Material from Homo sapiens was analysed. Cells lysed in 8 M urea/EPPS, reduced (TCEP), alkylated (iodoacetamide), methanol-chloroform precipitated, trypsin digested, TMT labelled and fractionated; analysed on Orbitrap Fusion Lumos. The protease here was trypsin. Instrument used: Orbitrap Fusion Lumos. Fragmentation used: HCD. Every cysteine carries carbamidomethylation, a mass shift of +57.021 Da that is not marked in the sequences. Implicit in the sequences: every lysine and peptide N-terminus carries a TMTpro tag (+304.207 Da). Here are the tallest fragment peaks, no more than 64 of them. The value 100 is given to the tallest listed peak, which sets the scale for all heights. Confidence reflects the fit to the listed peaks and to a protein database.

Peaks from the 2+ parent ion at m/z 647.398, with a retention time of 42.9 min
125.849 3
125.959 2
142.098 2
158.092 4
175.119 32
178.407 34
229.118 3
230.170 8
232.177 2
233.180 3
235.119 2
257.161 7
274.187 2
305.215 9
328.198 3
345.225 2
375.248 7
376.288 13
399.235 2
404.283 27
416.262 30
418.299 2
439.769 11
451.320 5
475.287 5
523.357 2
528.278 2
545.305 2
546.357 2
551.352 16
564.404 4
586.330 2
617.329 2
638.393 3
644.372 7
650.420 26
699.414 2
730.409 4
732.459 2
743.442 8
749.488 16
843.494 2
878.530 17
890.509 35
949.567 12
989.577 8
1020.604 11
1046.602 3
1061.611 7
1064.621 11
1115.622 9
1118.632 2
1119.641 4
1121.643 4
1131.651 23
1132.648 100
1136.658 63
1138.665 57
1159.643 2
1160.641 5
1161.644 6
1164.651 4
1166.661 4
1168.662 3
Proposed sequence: VFVVEAAVR
How sure: 99%
Mods: only the fixed ones | Chemical formula: C54[13C]7H101N13[15N]2O15 | Calculated monoisotopic mass: 1292.7777 Da | Protein's organism: Homo sapiens | Neutral mass: 1292.781 Da | Stretches of unproven order: none
Interpreted peaks:
158.092	y1-NH3
175.119	y1
257.161	y2-NH3
274.187	y2
305.215	whole tag
328.198	y3-NH3
345.225	y3
376.288	a1
399.235	y4-NH3
404.283	b1
416.262	y4
523.357	a2
528.278	y5-NH3
545.305	y5
551.352	b2
638.393	prec-H2O²⁺
644.372	y6
650.420	b3
743.442	y7
749.488	b4
878.530	b5
890.509	y8
949.567	b6
1020.604	b7